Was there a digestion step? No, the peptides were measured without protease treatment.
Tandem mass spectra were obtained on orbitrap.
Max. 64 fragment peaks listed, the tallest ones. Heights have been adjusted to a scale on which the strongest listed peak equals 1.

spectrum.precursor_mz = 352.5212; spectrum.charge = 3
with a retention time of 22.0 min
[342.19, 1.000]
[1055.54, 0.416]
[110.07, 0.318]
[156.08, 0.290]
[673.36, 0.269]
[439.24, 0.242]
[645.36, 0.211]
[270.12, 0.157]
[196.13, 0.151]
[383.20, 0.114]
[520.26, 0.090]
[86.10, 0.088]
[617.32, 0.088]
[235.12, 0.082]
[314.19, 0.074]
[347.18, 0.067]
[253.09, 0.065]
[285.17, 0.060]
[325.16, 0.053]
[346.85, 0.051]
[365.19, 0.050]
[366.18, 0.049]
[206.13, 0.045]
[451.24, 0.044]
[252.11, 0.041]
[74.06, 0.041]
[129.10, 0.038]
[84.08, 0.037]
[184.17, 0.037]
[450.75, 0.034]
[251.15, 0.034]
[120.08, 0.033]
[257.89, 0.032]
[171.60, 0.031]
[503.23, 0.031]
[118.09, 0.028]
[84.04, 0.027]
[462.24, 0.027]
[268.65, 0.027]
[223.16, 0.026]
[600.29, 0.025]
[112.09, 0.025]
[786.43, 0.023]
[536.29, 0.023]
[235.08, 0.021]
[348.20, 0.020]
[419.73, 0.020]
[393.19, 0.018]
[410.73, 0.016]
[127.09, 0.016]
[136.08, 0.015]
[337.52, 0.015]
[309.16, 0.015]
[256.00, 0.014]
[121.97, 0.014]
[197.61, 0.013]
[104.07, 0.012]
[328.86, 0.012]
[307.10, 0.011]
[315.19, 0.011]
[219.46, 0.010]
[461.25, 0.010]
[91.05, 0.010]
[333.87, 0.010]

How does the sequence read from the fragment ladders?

The precursor has m/z 352.5212 and charge 3+, which gives a neutral mass of 1054.542 Da.

y series from the C-terminal end, starting value H2O + H+ (19.018):
y1 156.08: +137.06 = H
y2 270.12: +114.04 = N
y3 383.20: +113.08 = L/I
y4 520.26: +137.06 = H
y5 617.32: +97.06 = P
Remainder from the last y ion to MH+: 438.23 = a gap, not read here

b ladder as read from the N-terminus, with a proton (1.007) as the base:
b2 285.17: +284.16 = a gap, perhaps Q + R
b3 342.19: +57.02 = G
b4 439.24: +97.05 = P
b5 536.29: +97.05 = P
b6 673.36: +137.07 = H
b7 786.43: +113.07 = L/I
Delta mass, final b ion to full peptide (MH+ minus water): 251.11 = a gap, perhaps H + N

Combined: {284.16}GPPHLNH. These steps give only the mass of each gap. Read L as L or I.

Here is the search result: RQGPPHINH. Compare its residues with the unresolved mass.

Gap 284.16 -> RQ (284.160)
Peptide mass: 1054.542 Da (calculated).

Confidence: very high
Peak annotations:
- 84.04: Q-NH3 immonium
- 86.10: L/I immonium
- 110.07: H immonium
- 112.09: R-NH3 immonium
- 156.08: y1
- 171.60: b3(2+)
- 223.16: int HI-CO
- 235.12: int PH
- 251.15: int HI
- 252.11: y2-H2O
- 253.09: y2-NH3
- 268.65: b5(2+)
- 270.12: y2
- 285.17: b2
- 309.16: y5(2+)
- 314.19: a3
- 325.16: b3-NH3
- 342.19: b3
- 346.85: p-NH3(3+)
- 348.20: int PHI
- 365.19: y3-H2O
- 366.18: y3-NH3
- 383.20: y3
- 439.24: b4
- 450.75: b8(2+)
- 462.24: int PHIN
- 503.23: y4-NH3
- 520.26: y4
- 536.29: b5
- 600.29: y5-NH3
- 617.32: y5
- 645.36: a6
- 673.36: b6
- 786.43: b7
- 1055.54: p